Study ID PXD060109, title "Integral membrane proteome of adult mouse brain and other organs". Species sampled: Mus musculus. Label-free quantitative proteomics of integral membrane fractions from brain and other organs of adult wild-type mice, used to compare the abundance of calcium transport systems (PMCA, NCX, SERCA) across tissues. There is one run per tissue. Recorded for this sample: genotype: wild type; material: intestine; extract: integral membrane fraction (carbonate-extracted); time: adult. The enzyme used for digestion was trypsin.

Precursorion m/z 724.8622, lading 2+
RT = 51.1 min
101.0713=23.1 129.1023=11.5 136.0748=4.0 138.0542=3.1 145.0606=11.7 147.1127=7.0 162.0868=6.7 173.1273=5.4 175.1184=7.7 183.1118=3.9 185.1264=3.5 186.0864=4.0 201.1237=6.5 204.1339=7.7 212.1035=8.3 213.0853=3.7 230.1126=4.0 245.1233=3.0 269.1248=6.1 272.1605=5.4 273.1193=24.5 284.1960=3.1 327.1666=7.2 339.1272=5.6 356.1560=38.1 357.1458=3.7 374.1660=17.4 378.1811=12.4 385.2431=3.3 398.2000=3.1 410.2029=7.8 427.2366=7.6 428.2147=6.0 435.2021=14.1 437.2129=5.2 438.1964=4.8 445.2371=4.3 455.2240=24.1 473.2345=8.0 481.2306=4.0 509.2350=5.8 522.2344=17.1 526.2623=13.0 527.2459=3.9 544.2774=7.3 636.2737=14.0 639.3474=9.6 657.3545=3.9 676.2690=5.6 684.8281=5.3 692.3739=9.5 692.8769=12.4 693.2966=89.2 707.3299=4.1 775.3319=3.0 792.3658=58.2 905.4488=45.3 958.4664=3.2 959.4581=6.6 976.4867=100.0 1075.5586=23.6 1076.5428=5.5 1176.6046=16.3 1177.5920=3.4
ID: SGQTVALVGNSGC[Propionamide]GK, fairly confident, 90%
Monoisotopic mass: 1447.7089 Da
Precursor mass error: +0.6 ppm
Share of listed intensity explained: 83%
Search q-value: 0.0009
Neutral mass: 1447.710 Da
Marked peaks: 147.1127 y1; 204.1339 y2; 378.1811 y3; 435.2021 y4; 522.2344 y5; 636.2737 y6; 693.2966 y7; 792.3658 y8; 905.4488 y9; 976.4867 y10; 1075.5586 y11; 1176.6046 y12; 145.0606 b2; 273.1193 b3; 374.1660 b4; 473.2345 b5; 544.2774 b6; 657.3545 b7; 129.1023 y1-H2O; 676.2690 y7-NH3; 775.3319 y8-NH3; 959.4581 y10-NH3; 356.1560 b4-H2O; 455.2240 b5-H2O; 526.2623 b6-H2O; 527.2459 b6-NH3; 639.3474 b7-H2O; 245.1233 a3; 445.2371 a5; 173.1273 internal-TV-CO; 183.1118 internal-TV-H2O; 185.1264 internal-AL; 186.0864 internal-GQ; 201.1237 internal-TV; 212.1035 internal-QT-H2O; 230.1126 internal-QT; 272.1605 internal-TVA; 284.1960 internal-VAL; 385.2431 internal-TVAL; 101.0713 imm(Q)